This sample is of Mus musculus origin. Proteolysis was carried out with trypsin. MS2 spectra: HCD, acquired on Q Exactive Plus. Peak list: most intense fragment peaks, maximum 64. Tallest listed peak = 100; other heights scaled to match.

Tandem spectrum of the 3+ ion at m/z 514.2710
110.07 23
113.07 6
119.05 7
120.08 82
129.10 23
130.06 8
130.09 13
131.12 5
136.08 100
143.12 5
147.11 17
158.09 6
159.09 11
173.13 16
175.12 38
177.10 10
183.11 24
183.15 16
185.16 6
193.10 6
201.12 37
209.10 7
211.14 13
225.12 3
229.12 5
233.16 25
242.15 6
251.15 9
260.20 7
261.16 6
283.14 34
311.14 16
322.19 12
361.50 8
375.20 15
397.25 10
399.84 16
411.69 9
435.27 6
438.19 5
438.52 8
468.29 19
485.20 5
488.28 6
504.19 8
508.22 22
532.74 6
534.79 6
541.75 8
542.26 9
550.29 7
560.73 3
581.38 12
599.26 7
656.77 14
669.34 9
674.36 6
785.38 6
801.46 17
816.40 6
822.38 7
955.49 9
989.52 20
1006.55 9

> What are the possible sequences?
YFLQGMGYIAHLK
Estimated probability: 99%

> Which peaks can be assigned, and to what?
- y1, 147.11
- y2, 260.20
- y3, 397.25
- y4, 468.29
- y5, 581.38
- y7, 801.46
- y9, 989.52
- b2, 311.14
- y1-H2O, 129.10
- y1-NH3, 130.09
- a2, 283.14
- int(AH), 209.10
- int(FL-CO), 233.16
- int(LQ), 242.15
- int(HL), 251.15
- int(FL), 261.16
- int(IAH), 322.19
- int(IAHL), 435.27
- immonium H, 110.07
- immonium F, 120.08
- immonium Y, 136.08